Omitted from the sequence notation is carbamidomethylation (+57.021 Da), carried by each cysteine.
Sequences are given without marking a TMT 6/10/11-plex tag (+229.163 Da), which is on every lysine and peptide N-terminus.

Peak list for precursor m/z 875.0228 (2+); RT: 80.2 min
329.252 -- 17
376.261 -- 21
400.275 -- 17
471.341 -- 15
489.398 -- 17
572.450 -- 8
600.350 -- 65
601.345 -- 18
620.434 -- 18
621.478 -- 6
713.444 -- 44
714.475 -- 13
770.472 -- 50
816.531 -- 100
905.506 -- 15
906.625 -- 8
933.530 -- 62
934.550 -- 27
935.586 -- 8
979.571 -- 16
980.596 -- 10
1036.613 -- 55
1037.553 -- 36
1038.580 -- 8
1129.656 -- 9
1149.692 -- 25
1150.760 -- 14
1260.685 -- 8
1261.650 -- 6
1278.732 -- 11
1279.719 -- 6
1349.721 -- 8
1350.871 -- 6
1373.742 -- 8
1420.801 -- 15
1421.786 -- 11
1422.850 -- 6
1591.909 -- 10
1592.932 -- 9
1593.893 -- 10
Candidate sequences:
  VAAEIGYPVMIK: almost certain, 99%
Elemental formula: C76[13C]8H139N15[15N]2O20S
Monoisotopic mass: 1748.0312 Da
Mass error: -0.1 ppm
Matched intensity: 67%
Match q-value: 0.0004
Source protein: Biotin carboxylase (accC, Q54755)
Neutral mass: 1748.031 Da
Residues the ladder does not order: P8-V9
Fragment matches: y1 (376.261), b2 (400.275), b4 (600.350), b4 M+1 (601.345), b5 (713.444), b6 (770.472), y5 (816.531), b7 (933.530), y6 (979.571), y7 (1036.613), b9 (1129.656), y8 (1149.692), b10 (1260.685), y9 (1278.732), y9 M+1 (1279.719), y10 (1349.721), b11 (1373.742), y11 (1420.801), y11 M+1 (1421.786)

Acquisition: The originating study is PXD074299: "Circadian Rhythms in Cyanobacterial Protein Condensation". Derived from Synechococcus elongatus PCC 7942 = FACHB-805. Experimental condition: strain: PCC 7942; time: dusk; extract: soluble supernatant fraction. The peptides come from proteins digested with trypsin. Note that the data were acquired on Orbitrap Fusion Lumos with CID fragmentation.